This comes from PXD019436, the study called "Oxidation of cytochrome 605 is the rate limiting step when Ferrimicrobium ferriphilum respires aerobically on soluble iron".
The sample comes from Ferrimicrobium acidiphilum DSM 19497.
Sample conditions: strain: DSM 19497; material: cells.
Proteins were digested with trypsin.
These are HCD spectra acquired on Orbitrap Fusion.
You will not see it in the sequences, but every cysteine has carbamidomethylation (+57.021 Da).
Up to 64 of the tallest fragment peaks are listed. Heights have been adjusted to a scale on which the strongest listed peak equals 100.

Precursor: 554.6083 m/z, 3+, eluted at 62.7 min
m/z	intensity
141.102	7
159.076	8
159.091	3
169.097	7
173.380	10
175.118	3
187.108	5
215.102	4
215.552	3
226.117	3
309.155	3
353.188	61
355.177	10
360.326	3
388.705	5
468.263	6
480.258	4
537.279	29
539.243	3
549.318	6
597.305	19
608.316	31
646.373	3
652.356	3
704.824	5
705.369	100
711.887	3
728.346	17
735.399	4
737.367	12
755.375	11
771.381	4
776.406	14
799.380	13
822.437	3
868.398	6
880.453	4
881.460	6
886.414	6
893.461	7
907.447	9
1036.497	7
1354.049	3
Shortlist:
1) SAPAWLEMAPAGFSAR [0.99]
Mods: none
Theoretical neutral mass: 1660.8032 Da
Bond coverage: 9 of 15
Protein: Small ribosomal subunit protein uS4 (rpsD, A0A0D8FYR5)
Organism: Ferrimicrobium acidiphilum
Order not shown by the fragments: S1-A2, P3-L6, F13-A15
Assigned peaks:
141.102	7	int AP-CO
159.076	8	b2
159.091	3	imm W
169.097	7	int AP
173.380	10	n/a
175.118	3	y1
187.108	5	n/a
215.102	4	n/a
215.552	3	n/a
226.117	3	int PAG
309.155	3	b4-H2O
353.188	61	y7^2
355.177	10	int PAW
360.326	3	n/a
388.705	5	y8^2
468.263	6	int PAWL
480.258	4	y4
537.279	29	y5
539.243	3	n/a
549.318	6	n/a
597.305	19	int PAWLE
608.316	31	y6
646.373	3	n/a
652.356	3	n/a
704.824	5	n/a
705.369	100	y7
711.887	3	n/a
728.346	17	int PAWLEM
735.399	4	n/a
737.367	12	b7-H2O
755.375	11	b7
771.381	4	n/a
776.406	14	y8
799.380	13	n/a
822.437	3	n/a
868.398	6	b8-H2O
880.453	4	n/a
881.460	6	n/a
886.414	6	b8
893.461	7	n/a
907.447	9	y9
1036.497	7	y10
1354.049	3	n/a